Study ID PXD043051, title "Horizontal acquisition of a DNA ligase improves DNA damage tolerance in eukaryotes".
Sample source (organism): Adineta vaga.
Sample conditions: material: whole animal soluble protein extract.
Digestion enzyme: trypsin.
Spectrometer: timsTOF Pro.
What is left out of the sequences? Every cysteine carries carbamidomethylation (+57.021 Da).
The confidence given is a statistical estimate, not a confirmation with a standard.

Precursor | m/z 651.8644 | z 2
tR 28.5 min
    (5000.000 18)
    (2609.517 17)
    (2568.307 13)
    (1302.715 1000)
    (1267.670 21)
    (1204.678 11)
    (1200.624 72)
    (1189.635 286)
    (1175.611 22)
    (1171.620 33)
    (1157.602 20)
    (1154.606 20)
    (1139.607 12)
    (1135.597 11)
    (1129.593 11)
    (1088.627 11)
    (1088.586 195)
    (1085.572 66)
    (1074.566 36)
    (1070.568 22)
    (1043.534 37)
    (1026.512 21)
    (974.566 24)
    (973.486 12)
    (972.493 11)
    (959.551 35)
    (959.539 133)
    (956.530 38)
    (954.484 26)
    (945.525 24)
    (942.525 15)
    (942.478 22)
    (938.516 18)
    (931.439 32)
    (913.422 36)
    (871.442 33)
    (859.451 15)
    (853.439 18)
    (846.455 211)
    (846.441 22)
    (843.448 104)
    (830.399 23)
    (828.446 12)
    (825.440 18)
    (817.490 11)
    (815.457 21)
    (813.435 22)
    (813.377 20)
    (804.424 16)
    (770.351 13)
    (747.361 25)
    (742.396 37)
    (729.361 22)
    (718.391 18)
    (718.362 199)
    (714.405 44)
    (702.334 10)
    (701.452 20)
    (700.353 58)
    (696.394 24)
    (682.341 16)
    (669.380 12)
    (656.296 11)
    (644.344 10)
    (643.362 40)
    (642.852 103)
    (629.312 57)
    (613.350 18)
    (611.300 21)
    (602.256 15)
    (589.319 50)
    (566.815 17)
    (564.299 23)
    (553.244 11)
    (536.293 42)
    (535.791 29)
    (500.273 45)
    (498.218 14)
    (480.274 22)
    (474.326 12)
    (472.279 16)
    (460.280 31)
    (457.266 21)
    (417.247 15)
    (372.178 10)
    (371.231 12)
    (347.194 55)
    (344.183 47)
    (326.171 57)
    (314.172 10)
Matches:
1. LTELKEEIEAK, confident
PTMs: none; Theoretical neutral mass: 1301.7078 Da; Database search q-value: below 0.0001; Neutral mass: 1301.714 Da
Assigned peaks:
| m/z | ion |
|---|---|
| 314.172 | IEA internal |
| 326.171 | b3-18 |
| 344.183 | b3 |
| 347.194 | y3 |
| 371.231 | ELK internal |
| 372.178 | EEI internal |
| 457.266 | b4 |
| 460.280 | y4 |
| 472.279 | TELK internal |
| 480.274 | y8^2 |
| 500.273 | ELKE internal |
| 535.791 | y9-18^2 |
| 589.319 | y5 |
| 642.852 | prec-18^2 |
| 696.394 | b6-18 |
| 700.353 | y6-18 |
| 714.405 | b6 |
| 718.362 | y6 |
| 815.457 | a7 |
| 825.440 | b7-18 |
| 828.446 | y7-18 |
| 843.448 | b7 |
| 846.455 | y7 |
| 938.516 | b8-18 |
| 942.525 | y8-17 |
| 956.530 | b8 |
| 959.539 | y8 |
| 1070.568 | y9-18 |
| 1085.572 | b9 |
| 1088.586 | y9 |
| 1171.620 | y10-18 |
| 1189.635 | y10 |
| 1302.715 | prec |
Probably mixed in: KTEEDVQTILK, charge 2, m/z 652.36; its peaks: y4 474.326, y6 701.452, b6 702.334, b8 931.439, y8 945.525, y9 1074.566, b10 1157.602, y10 1175.611